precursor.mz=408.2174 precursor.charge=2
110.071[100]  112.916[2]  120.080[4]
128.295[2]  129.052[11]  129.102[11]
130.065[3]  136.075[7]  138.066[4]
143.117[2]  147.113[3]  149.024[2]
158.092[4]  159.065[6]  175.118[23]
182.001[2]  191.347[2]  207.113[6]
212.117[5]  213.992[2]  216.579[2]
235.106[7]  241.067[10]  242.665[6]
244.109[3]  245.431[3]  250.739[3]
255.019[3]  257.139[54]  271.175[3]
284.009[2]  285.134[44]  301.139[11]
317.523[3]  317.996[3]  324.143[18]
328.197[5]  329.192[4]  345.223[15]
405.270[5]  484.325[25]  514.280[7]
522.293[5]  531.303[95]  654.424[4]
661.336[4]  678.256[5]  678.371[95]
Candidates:
- HFWTPK [outside chance]
Identified fragments: imm(H) at 110.071 | y4 at 531.303 | y5 at 678.371 | a2 at 257.139 | b2 at 285.134 | y1-H2O at 129.102 | y5-NH3 at 661.336 | imm(F) at 120.080 | y1 at 147.113

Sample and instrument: The sample was prepared from Homo sapiens. The proteins were cleaved with trypsin. Fragmented by HCD.